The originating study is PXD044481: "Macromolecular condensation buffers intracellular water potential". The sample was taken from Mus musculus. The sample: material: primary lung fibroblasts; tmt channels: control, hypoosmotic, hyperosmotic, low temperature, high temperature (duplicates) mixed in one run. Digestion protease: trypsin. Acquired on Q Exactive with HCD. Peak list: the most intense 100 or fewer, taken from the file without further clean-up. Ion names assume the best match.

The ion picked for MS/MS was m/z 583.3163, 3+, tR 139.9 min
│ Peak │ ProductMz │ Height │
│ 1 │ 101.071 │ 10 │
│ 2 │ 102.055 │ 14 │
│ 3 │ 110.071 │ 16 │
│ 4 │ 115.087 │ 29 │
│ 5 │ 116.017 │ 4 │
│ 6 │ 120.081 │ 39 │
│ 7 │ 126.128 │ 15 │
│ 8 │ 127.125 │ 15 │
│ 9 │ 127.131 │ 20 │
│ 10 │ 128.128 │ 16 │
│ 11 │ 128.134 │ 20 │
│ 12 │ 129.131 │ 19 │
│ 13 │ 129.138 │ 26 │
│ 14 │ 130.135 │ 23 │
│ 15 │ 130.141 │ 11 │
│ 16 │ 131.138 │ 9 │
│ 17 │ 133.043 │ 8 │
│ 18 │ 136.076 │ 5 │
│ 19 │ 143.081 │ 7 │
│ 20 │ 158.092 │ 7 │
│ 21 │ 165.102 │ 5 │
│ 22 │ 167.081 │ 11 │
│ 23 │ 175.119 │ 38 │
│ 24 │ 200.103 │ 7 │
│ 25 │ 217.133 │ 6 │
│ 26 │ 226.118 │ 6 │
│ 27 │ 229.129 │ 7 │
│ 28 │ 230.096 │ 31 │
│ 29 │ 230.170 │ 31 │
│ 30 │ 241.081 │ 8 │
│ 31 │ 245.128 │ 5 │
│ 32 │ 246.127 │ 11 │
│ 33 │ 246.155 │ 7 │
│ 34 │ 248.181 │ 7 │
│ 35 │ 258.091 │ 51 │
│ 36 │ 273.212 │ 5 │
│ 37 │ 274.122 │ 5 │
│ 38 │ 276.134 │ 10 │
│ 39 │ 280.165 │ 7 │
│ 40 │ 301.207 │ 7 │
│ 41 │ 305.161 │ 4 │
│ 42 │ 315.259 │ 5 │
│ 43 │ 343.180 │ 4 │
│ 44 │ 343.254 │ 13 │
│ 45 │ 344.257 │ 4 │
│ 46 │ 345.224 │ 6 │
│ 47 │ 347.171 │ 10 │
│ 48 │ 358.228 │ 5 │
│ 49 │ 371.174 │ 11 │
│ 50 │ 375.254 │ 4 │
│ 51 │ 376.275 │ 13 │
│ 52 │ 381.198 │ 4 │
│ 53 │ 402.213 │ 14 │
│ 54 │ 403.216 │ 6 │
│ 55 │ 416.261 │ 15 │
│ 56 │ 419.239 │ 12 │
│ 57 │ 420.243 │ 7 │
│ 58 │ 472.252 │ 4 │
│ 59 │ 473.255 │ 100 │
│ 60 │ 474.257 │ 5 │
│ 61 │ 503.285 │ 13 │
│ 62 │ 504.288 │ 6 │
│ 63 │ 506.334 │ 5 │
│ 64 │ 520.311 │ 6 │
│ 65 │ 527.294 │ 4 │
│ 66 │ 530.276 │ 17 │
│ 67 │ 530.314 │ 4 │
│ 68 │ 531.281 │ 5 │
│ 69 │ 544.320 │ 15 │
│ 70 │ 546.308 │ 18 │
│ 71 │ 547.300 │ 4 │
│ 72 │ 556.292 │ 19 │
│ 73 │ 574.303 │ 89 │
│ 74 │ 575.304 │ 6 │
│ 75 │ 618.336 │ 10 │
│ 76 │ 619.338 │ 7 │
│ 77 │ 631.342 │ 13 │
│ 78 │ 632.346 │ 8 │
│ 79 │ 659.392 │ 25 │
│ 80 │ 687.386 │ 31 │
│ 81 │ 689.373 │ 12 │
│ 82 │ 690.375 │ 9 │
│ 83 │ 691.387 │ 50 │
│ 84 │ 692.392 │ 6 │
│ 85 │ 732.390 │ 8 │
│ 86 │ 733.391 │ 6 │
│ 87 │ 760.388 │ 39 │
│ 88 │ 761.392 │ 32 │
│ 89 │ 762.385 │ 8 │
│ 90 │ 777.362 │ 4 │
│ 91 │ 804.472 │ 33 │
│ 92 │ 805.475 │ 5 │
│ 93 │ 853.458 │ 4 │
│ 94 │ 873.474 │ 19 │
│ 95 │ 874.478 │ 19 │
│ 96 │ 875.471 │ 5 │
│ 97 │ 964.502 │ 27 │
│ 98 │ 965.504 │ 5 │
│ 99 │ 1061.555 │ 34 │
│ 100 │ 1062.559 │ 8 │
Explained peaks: y(1)+ = 175.119; y(2)+ = 246.155; y(3)+ = 345.224; y(4)+ = 416.261; y(5)+ = 544.320; y(6)+ = 691.387; y(7)+ = 804.472; y(8)+ = 964.502; y(9)+ = 1061.555; b(1)+ = 301.207; b(2)+ = 358.228; b(3)+ = 473.255; b(4)+ = 574.303; b(5)+ = 687.386; y(1)-NH3+ = 158.092; y(2)-NH3+ = 229.129; y(5)-NH3+ = 527.294; b(4)-H2O+ = 556.292; a(1)+ = 273.212; a(4)+ = 546.308; a(5)+ = 659.392; int. QA = 200.103; int. PC[+57.0215]-CO = 230.096; int. C[+57.0215]I-CO = 246.127; int. PC[+57.0215] = 258.091; int. C[+57.0215]I = 274.122; int. FQ = 276.134; int. FQA = 347.171; int. IPC[+57.0215] = 371.174; imm(Q) = 101.071; imm(F) = 120.081; imm(C(cam)) = 133.043; cleaved tag = 230.170; reporter ion = 126.128; reporter ion = 127.125; reporter ion = 127.131; reporter ion = 128.128; reporter ion = 128.134; reporter ion = 129.131; reporter ion = 129.138; reporter ion = 130.135; reporter ion = 130.141; reporter ion = 131.138; b(3)+ isotope = 474.257; b(4)+ isotope = 575.304; y(6)+ isotope = 692.392; y(7)+ isotope = 805.475; y(8)+ isotope = 965.504; y(9)+ isotope = 1062.559
Shortlist:
* [+229.1629]-AGDTIPC[+57.0215]IFQAVAR (high, 99%)
Formula: C74[13C]4H127N20[15N]O22S; Theoretical neutral mass: 1746.9290 Da; Precursor mass error: -1.1 ppm; Intensity explained: 67%; Bonds covered: 13 of 13; Protein: Long-chain fatty acid transport protein 1 (Slc27a1, Q60714); Location: 74-87; Protein's organism: Mus musculus; Measured neutral mass: 1746.927 Da; Order taken from the database: none